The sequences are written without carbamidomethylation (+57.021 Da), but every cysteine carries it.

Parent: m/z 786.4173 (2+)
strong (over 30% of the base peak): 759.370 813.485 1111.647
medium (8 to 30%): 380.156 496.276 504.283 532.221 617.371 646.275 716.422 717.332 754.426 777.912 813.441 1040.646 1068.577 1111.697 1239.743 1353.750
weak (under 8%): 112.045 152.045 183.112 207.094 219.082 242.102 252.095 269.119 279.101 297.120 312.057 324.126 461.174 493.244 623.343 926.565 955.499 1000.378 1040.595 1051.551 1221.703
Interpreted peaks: 219.08 -> b2, 461.17 -> b4, 504.28 -> y4, 532.22 -> b5, 617.37 -> y5, 716.42 -> y6, 777.91 -> parent-NH3(2+), 813.49 -> y7, 926.57 -> y8, 1040.60 -> y9, 1111.65 -> y10, 1221.70 -> y11-H2O, 1353.75 -> y12
Peptide matches:
1. M(ox)ANQANIPVITLDR (99%)
Mods: oxidation on M1; Monoisotopic mass: 1570.8137 Da; Organism: Escherichia coli; Observed mass: 1570.820 Da

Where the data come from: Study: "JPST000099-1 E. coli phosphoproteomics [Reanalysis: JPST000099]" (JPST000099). The material is from Escherichia coli. The sample: extract: phosphopeptide enrichment. Digestion enzyme: trypsin. MS used: TripleTOF 5600.